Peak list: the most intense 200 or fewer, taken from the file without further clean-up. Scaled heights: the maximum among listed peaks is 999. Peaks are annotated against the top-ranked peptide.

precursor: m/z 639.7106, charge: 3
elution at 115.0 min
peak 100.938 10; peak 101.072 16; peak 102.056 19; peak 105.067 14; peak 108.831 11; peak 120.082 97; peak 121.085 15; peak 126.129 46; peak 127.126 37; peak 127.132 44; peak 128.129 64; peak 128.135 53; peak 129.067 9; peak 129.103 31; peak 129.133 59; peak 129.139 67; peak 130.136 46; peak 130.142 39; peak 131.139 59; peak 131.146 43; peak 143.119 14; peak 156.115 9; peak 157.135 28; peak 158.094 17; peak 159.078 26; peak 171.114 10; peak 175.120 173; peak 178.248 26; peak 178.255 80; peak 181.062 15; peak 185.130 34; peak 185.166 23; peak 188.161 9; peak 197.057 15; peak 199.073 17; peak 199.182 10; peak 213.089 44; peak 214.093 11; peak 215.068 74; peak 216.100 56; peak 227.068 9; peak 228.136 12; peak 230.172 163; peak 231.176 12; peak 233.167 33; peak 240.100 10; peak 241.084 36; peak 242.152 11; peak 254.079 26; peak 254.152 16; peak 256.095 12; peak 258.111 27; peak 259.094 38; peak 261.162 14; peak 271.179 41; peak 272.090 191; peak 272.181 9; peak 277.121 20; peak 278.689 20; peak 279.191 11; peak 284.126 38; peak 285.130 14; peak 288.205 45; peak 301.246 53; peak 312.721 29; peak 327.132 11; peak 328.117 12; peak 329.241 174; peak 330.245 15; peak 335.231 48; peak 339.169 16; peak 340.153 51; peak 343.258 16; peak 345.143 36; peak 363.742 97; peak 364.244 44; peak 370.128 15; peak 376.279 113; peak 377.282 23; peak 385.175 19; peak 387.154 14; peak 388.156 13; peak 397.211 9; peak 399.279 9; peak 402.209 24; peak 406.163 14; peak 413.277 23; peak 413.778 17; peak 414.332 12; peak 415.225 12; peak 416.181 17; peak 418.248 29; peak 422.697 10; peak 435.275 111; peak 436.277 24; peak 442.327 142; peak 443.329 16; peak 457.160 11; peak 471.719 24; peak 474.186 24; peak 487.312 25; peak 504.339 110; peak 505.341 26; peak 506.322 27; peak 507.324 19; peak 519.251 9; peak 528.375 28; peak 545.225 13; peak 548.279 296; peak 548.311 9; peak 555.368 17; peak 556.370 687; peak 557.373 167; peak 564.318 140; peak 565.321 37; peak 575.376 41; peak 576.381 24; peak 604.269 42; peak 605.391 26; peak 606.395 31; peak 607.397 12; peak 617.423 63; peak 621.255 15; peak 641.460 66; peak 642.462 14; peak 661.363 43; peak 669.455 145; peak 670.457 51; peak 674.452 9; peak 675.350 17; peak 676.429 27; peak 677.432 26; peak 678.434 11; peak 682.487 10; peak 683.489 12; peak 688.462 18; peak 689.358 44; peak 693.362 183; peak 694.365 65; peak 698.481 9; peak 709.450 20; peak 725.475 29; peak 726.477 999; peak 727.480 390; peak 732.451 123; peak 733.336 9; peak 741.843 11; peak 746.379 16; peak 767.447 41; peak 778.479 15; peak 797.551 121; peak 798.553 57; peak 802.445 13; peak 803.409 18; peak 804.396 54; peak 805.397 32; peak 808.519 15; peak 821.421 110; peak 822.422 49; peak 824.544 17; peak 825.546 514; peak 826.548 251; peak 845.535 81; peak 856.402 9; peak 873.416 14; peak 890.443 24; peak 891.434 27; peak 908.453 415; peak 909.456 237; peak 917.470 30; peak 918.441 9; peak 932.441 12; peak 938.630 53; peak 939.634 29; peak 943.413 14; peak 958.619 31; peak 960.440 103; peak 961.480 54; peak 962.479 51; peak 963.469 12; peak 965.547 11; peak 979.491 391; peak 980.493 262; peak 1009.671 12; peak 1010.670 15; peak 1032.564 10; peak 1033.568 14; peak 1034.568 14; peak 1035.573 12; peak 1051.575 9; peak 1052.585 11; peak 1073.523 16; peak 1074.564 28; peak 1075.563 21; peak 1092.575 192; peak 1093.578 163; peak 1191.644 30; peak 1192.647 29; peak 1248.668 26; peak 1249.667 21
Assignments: 175.120: y1, 288.205: y2, 435.275: y3, 564.318: y4, 693.362: y5, 821.421: y6, 908.453: y7, 979.491: y8, 1092.575: y9, 1191.644: y10, 1248.668: y11, 329.241: b1, 442.327: b2, 556.370: b3, 669.455: b4, 726.477: b5, 825.546: b6, 938.630: b7, 1009.671: b8, 158.094: y1-NH3, 271.179: y2-NH3, 418.248: y3-NH3, 675.350: y5-H2O, 803.409: y6-H2O, 804.396: y6-NH3, 402.209: y6-H2O 2+, 890.443: y7-H2O, 891.434: y7-NH3, 961.480: y8-H2O, 1074.564: y9-H2O, 709.450: b5-NH3, 808.519: b6-NH3, 301.246: a1, 414.332: a2, 528.375: a3, 641.460: a4, 698.481: a5, 797.551: a6, 143.119: IG-CO internal, 157.135: LA-CO internal, 159.078: AS internal, 171.114: IG internal, 185.130: LA internal, 216.100: SQ internal, 228.136: IN internal, 233.167: FI-CO internal, 240.100: QE-H2O internal, 241.084: EE-H2O internal, 258.111: QE internal, 259.094: EE internal, 261.162: FI internal, 277.121: EF internal, 327.132: SQE-H2O internal, 345.143: SQE internal, 387.154: QEE internal, 388.156: EEF-H2O internal, 406.163: EEF internal, 416.181: ASQE internal, 474.186: SQEE internal, 519.251: EEFI internal, 101.072: immonium Q, 102.056: immonium E, 120.082: immonium F, 230.172: cleaved tag, 126.129: reporter ion, 127.126: reporter ion, 127.132: reporter ion, 128.129: reporter ion, 128.135: reporter ion, 129.133: reporter ion, 129.139: reporter ion, 130.136: reporter ion, 130.142: reporter ion, 131.139: reporter ion, 131.146: reporter ion, 121.085: immonium F M+1, 231.176: cleaved tag M+1, 272.181: y2-NH3 M+1, 330.245: b1 M+1, 436.277: y3 M+1, 443.329: b2 M+1, 557.373: b3 M+1, 565.321: y4 M+1, 642.462: a4 M+1, 670.457: b4 M+1, 694.365: y5 M+1, 727.480: b5 M+1, 798.553: a6 M+1, 805.397: y6-NH3 M+1, 822.422: y6 M+1, 826.548: b6 M+1, 909.456: y7 M+1, 939.634: b7 M+1, 962.479: y8-H2O M+1, 980.493: y8 M+1, 1075.563: y9-H2O M+1, 1093.578: y9 M+1, 1192.647: y10 M+1, 1249.667: y11 M+1
Possible peptides:
  (+229.16)-VINIGVLASQEEFIR 0.99
Chemical formula: C84[13C]4H146N21[15N]O25 | Explained intensity: 74% | Backbone bonds with an ion: 14 of 14 | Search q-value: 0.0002 | Source protein: Glutamate mutase sigma subunit (glmS, Q24SG7) | Position in protein: 34-48 | Protein's organism: Desulfitobacterium hafniense | Order taken from the database: none

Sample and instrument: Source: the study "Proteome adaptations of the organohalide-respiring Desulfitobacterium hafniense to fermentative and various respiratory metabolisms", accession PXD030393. Biological source: Desulfitobacterium hafniense DCB-2. Recorded for this sample: strain: DCB-2; material: cells; extract: OFF-Gel peptide fraction; fraction: 02. Digestion protease: trypsin. The instrument in this experiment was Orbitrap Fusion Lumos; ions were fragmented by HCD.